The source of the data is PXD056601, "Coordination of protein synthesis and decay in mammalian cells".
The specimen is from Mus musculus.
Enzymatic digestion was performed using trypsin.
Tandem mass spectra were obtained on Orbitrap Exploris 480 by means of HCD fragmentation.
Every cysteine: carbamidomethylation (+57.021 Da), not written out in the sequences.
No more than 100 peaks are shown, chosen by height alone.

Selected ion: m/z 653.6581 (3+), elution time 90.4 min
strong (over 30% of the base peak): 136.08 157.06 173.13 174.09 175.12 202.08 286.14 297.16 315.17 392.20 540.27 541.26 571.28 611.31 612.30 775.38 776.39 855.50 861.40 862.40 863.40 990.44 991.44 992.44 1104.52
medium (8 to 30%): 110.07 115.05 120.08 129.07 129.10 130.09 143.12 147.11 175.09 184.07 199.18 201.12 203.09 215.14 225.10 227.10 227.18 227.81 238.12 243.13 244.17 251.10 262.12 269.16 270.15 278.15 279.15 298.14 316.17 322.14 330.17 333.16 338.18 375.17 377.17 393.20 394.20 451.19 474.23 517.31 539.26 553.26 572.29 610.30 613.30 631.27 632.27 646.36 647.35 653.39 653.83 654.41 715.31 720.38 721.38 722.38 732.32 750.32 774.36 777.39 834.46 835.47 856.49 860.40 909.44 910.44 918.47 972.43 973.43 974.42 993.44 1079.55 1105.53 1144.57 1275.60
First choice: GIDPPHSLTPEMIPPSDR
Certainty: 90%
Modified residues: none; Formula: C85H135N23O28S; Theoretical neutral mass: 1957.9568 Da; Explained intensity: 11%; Protein: Epidermal growth factor receptor substrate 15 (Eps15, P42567); Location: 296-313; Species: Mus musculus; Precursor neutral mass: 1957.952 Da
Explained peaks: imm. H = 110.07 | a2 = 143.12 | y1 = 175.12 | y3 = 377.17 | y4 = 474.23 | y5 = 571.28 | y5 M+1 = 572.29 | b9 = 918.47 | b11 = 1144.57 | b12 = 1275.60
Further peaks fit a co-eluting peptide: NSLESYAFNMK/2 at m/z 652.30, with y1 = 147.11 | b2 = 202.08 | y2 = 278.15 | b3 = 315.17 | y3 = 392.20 | y4 = 539.26 | y5 = 610.30